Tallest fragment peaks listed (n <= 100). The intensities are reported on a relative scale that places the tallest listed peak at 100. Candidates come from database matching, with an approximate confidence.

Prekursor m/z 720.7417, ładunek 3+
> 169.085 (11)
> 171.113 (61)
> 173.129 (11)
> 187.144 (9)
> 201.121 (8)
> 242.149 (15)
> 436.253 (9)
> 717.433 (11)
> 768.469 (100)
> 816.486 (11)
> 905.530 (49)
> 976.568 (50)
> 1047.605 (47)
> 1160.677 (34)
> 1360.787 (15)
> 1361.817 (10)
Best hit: VAATGESLASLLAAHPAALLGAR (very likely, 90%)
Molecular formula: C95H162N28O29 | Mass error: -1.4 ppm | Share of listed intensity explained: 86% | Cleavages seen: 8 of 22 | Protein: Mannose-6-phosphate isomerase (CHLRE_02g147650v5, A0A2K3E3M9) | Location: 54-76 | Taxon: Chlamydomonas reinhardtii | Observed mass: 2159.203 Da
Ions assigned: 171.113 [b2], 173.129 [internal-SL-28], 201.121 [internal-SL], 242.149 [b3], 768.469 [y8], 816.486 [y17^2], 905.530 [y9], 976.568 [y10], 1047.605 [y11], 1160.677 [y12]

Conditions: Organism: Chlamydomonas reinhardtii. The enzyme used for digestion was trypsin. The measurements were made on Orbitrap Fusion.